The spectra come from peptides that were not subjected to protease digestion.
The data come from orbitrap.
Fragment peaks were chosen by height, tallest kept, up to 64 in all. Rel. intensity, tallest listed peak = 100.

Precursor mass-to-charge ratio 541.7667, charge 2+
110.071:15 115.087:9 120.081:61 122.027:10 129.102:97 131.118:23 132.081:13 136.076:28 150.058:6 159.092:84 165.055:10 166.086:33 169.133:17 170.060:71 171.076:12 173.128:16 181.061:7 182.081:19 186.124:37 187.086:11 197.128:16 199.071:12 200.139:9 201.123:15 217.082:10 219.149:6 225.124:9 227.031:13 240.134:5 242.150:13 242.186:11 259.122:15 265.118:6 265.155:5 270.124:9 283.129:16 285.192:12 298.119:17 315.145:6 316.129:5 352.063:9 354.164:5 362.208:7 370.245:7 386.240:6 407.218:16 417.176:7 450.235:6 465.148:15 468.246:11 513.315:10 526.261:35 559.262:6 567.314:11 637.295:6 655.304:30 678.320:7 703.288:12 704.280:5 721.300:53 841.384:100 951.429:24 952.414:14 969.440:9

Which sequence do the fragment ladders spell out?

In neutral form, the 2+ precursor at m/z 541.7667 has a mass of 1081.519 Da.

y ions read from the C-terminal end; the starting point is water plus a proton (19.018):
y1 182.081: +163.063 = Y
y2 283.129: +101.048 = T
y4 526.261: +243.132 = maybe D + K, or R + S; order not shown
y5 655.304: +129.043 = E
y6 841.384: +186.080 = W
y7 969.440: +128.056 = Q
Subtracting the last y ion from MH+: 113.09 = L/I

Together the steps give LQWE[243.132 Da]TY, with each open stretch written as its mass. Read L as L or I.

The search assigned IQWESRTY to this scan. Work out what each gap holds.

243.132 = SR (calculated 243.133)
The peptide's calculated mass is 1081.519 Da.

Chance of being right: 99%
Identified fragments:
- 841.384: y(6)
- 159.092: immonium W
- 526.261: y(4)
- 655.304: y(5)
- 136.076: immonium Y
- 951.429: y(7)-H2O
- 182.081: y(1)
- 283.129: y(2)
- 952.414: y(7)-NH3
- 242.150: b(2)
- 969.440: y(7)
- 225.124: b(2)-NH3
- 265.118: y(2)-H2O
- 637.295: y(5)-H2O
- 559.262: internal WESR